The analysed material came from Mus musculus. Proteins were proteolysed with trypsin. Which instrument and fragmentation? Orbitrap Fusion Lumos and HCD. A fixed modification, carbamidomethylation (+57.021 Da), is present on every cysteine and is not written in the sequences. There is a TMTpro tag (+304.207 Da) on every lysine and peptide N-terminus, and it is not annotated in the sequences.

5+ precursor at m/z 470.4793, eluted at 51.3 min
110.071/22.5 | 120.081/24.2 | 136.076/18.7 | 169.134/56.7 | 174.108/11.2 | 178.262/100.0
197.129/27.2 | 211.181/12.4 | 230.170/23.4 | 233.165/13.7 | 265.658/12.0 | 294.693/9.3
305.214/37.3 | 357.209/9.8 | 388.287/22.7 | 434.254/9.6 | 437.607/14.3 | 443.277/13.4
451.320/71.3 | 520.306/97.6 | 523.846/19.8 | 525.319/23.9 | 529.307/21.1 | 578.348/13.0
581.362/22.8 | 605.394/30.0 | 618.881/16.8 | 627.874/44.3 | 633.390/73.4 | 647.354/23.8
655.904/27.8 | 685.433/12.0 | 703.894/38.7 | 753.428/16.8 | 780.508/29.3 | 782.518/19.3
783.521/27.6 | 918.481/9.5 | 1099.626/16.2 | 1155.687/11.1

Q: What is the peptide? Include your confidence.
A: TNIIPVIEDARHPHK - confident

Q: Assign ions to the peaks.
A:
* 520.31 = b2
* 633.39 = b3
* 451.32 = y1
* 703.89 = y9²⁺
* 305.21 = tag ion
* 605.39 = a3
* 525.32 = y6²⁺
* 647.35 = y8²⁺
* 110.07 = H immonium
* 753.43 = y10²⁺
* 685.43 = y3
* 294.69 = y2²⁺

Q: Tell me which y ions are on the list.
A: y1, y2, y3, y6, y8, y9 and y10.

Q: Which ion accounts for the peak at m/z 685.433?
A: What appears at m/z 685.433 is y3, namely the last 3 residues (PHK), charge 1+.